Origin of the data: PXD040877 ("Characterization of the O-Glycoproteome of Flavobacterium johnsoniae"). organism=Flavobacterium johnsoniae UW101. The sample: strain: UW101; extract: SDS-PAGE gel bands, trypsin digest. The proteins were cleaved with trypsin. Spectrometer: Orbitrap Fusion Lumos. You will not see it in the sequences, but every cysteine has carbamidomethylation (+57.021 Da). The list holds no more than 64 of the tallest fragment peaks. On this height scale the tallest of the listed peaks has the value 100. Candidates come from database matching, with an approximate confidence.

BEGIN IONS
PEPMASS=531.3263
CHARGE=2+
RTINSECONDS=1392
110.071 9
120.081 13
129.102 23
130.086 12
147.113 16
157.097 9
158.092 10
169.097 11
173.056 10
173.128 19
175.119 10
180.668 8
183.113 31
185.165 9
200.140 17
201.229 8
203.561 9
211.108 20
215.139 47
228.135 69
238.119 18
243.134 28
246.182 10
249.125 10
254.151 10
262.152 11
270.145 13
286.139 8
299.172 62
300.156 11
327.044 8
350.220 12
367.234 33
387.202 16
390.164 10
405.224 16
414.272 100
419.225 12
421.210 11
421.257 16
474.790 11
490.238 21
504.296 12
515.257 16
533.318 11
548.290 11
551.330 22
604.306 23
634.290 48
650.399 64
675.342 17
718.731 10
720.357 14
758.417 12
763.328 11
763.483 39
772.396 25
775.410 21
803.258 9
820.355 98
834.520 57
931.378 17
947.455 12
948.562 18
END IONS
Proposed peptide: LNAIVHPAVK (confidence 0.99)
PTMs: none; Calculated mass: 1060.6393 Da; Precursor mass error: -1.2 ppm; Intensity explained: 43%; Cleavages seen: 8 of 9; Organism: Flavobacterium johnsoniae; Measured neutral mass: 1060.638 Da; Order not fixed by the main ion series: P7-A8
Assigned peaks:
| m/z | ion |
|---|---|
| 147.113 | y1 |
| 246.182 | y2 |
| 414.272 | y4 |
| 551.330 | y5 |
| 650.399 | y6 |
| 763.483 | y7 |
| 834.520 | y8 |
| 948.562 | y9 |
| 474.790 | y9(2+) |
| 228.135 | b2 |
| 299.172 | b3 |
| 129.102 | y1-18 |
| 130.086 | y1-17 |
| 211.108 | b2-17 |
| 200.140 | a2 |
| 350.220 | int. IVH |
| 405.224 | int. VHPA |
| 421.257 | int. AIVH |
| 110.071 | Imm-H |